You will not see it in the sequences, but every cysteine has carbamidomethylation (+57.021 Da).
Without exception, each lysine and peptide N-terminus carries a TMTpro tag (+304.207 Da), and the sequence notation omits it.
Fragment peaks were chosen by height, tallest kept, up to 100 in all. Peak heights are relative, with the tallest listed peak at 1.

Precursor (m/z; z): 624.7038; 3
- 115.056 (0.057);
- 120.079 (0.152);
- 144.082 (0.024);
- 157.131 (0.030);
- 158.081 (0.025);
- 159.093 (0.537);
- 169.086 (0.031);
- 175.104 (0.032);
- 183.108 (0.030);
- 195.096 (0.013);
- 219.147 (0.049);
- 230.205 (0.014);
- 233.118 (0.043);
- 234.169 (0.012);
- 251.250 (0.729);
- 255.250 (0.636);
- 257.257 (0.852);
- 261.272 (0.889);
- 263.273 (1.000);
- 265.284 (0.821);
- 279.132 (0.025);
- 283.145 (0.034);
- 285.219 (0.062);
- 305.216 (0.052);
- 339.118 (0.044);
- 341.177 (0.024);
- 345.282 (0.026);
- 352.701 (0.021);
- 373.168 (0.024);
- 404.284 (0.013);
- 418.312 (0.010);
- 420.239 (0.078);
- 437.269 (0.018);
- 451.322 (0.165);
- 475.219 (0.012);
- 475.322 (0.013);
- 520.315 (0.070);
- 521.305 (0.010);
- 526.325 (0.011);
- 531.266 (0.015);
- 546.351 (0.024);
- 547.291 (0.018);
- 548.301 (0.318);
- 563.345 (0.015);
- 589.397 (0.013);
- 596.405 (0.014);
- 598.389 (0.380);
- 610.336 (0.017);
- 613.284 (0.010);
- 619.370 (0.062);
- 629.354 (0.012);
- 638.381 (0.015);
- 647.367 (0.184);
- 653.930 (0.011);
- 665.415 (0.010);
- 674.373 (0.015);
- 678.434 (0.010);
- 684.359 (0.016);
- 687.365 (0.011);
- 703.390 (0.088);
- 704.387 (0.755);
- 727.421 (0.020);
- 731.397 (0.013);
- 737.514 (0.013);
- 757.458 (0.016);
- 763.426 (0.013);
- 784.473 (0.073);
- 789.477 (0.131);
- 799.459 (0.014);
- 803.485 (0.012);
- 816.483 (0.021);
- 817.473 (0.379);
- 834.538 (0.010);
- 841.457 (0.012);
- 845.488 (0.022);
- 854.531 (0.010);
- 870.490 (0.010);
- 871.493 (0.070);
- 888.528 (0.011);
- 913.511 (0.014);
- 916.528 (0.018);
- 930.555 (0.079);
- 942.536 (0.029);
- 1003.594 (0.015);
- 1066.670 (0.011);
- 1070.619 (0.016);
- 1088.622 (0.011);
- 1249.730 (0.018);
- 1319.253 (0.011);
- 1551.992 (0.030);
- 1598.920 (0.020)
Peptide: DQVGILASWFK
P(correct): 99%
Elemental formula: C76[13C]14H140N16[15N]4O22 | Precursor error: +5.0 ppm | Explained intensity: 36% | Cleavages seen: 10 of 10 | Order taken from the database: none
Marked peaks:
| m/z | ion |
|---|---|
| 704.39 | b4 |
| 159.09 | imm W |
| 598.39 | y2 |
| 817.47 | b5 |
| 548.30 | b2 |
| 647.37 | b3 |
| 451.32 | y1 |
| 120.08 | imm F |
| 789.48 | a5 |
| 930.56 | b6 |
| 420.24 | b1 |
| 784.47 | y3 |
| 871.49 | y4 |
| 619.37 | a3 |
| 305.22 | intact tag |
| 942.54 | y5 |
| 1070.62 | b8-H2O |
| 531.27 | b2-NH3 |
| 799.46 | b5-H2O |
| 629.35 | b3-H2O |
| 687.37 | b4-NH3 |
| 1088.62 | b8 |

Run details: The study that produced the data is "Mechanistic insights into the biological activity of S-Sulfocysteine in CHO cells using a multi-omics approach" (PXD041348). Sampled organism(s): Cricetulus griseus. Conditions of this sample: run type: fraction series; strain: CHO-K1 GS; material: cells; extract: tryptic peptides, high pH reversed-phase fraction; fraction: fraction 4. Enzyme used for proteolysis: trypsin. MS/MS acquired on timsTOF Pro.